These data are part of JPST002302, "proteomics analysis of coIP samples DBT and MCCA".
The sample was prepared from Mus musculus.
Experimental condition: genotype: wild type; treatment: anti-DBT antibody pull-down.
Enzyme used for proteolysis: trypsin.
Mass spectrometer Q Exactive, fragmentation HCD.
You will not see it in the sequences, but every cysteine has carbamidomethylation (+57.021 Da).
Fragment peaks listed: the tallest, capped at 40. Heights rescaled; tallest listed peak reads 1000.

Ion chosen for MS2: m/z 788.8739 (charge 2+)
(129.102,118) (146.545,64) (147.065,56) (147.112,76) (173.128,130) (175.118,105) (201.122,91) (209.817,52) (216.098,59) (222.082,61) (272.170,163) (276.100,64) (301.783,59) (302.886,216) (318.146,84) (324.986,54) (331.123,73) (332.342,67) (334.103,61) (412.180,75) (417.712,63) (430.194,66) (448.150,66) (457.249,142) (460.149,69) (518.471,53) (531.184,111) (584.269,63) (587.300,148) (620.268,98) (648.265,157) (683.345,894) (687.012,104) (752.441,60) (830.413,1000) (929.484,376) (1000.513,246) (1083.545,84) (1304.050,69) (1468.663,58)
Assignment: VTGGDM[+15.9949]AVFPEGQPR
Confidence: 0.99
Modified residues: oxidation on M6
Matched intensity: 69%
Backbone bonds with an ion: 9 of 14
Taxon: Mus musculus
Observed mass: 1575.733 Da
Stretches of unproven order: V1-T2, G3-D5, P10-E11, G12-Q13
Fragment matches: a2 at 173.128, y1 at 175.118, b2 at 201.122, internal-TGG at 216.098, y2 at 272.170, internal-M[+15.9949]AV at 318.146, internal-TGGD at 331.123, internal-DM[+15.9949]A at 334.103, b5-H2O at 412.180, b5 at 430.194, y4 at 457.249, b7-CH4SO at 584.269, a7 at 620.268, b7 at 648.265, y6 at 683.345, y7 at 830.413, y8 at 929.484, y9 at 1000.513